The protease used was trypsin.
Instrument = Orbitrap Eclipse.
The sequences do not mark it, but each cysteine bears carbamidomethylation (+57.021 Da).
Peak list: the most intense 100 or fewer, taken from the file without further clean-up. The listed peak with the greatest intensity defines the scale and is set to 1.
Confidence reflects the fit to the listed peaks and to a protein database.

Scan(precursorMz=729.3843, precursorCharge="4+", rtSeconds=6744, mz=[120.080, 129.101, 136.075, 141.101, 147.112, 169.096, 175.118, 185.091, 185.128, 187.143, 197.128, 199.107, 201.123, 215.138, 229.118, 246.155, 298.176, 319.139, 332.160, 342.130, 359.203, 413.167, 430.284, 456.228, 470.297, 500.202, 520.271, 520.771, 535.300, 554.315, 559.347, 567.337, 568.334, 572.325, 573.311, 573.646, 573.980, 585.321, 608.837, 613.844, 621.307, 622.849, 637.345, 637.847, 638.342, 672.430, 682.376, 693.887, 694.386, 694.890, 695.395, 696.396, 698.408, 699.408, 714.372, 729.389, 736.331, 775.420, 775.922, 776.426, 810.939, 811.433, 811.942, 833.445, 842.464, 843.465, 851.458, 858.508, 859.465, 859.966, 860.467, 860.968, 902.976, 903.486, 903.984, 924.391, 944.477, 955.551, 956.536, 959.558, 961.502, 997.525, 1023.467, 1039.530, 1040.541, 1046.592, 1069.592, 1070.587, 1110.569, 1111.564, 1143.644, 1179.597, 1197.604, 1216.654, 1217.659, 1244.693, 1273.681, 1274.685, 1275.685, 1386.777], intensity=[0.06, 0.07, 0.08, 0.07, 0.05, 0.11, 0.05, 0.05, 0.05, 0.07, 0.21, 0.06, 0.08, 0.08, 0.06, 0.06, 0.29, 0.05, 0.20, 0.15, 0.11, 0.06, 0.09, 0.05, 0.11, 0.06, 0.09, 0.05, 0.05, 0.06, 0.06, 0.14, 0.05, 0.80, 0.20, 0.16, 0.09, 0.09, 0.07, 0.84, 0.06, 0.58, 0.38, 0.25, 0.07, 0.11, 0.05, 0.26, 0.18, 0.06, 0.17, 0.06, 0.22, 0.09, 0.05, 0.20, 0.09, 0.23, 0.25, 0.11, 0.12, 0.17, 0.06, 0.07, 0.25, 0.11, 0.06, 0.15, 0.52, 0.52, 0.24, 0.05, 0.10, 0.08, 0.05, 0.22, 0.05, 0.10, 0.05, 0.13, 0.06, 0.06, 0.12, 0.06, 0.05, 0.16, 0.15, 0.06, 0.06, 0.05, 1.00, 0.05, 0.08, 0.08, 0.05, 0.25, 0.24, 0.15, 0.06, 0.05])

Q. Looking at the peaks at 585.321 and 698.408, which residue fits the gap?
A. A residue mass of 113.084, that of leucine or isoleucine (L/I), matches the observed gap of 113.087.

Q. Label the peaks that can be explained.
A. 859.465 y15 2+, 859.966 y15 2+ 13C, 637.345 y11 2+, 693.887 y12 2+, 637.847 y11 2+ 13C, 775.922 y13 2+ 13C, 842.464 y7, 1273.681 y11, 860.467 y15 2+ 13C2, 775.420 y13 2+, 698.408 b6, 332.160 PAY internal, 573.311 y15 3+, 694.386 y12 2+ 13C, 811.433 y14 2+ 13C, 573.646 y15 3+ 13C, 1274.685 y11 13C, 342.130 PED internal, 1069.592 y9, 567.337 y5, 810.939 y14 2+, 776.426 y13 2+ 13C2, 470.297 b4, 843.465 y7 13C, 955.551 y8, 902.976 y16 2+, 520.271 b9 2+, 430.284 y4, 573.980 y15 3+ 13C2, 699.408 b6 13C, 585.321 b5, 1216.654 y10, 201.123 a2, 136.075 immonium Y, 1197.604 b11, 903.486 y16 2+ 13C, 608.837 y10 2+, 120.080 immonium F, 229.118 b2, 246.155 y2, 1070.587 y9 13C, 811.942 y14 2+ 13C2, 1039.530 b9, 413.167 PEDA internal, 694.890 y12 2+ 13C2, 1275.685 y11 13C2, 500.202 PEDAS internal, 1110.569 b10, 175.118 y1, 1386.777 y12, 1179.597 b11-H2O, 1217.659 y10 13C, 903.984 y16 2+ 13C2, 1111.564 b10 13C, 860.968 y15 2+ 13C3, 520.771 b9 2+ 13C, 1040.541 b9 13C, 319.139 GFN internal, 535.300 y9 2+

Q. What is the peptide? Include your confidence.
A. {"VEKLDLPEDASPAYLGFNLFQHAIAR": "secure, 99%"}
Apparently also in the isolation window: LTTPSTWLEALVK, charge 2, m/z 729.91; its peaks: 147.112 y1, 215.138 b2, 559.347 y5, 672.430 y6, 858.508 y7, 959.558 y8, 1046.592 y9, 1143.644 y10, 1244.693 y11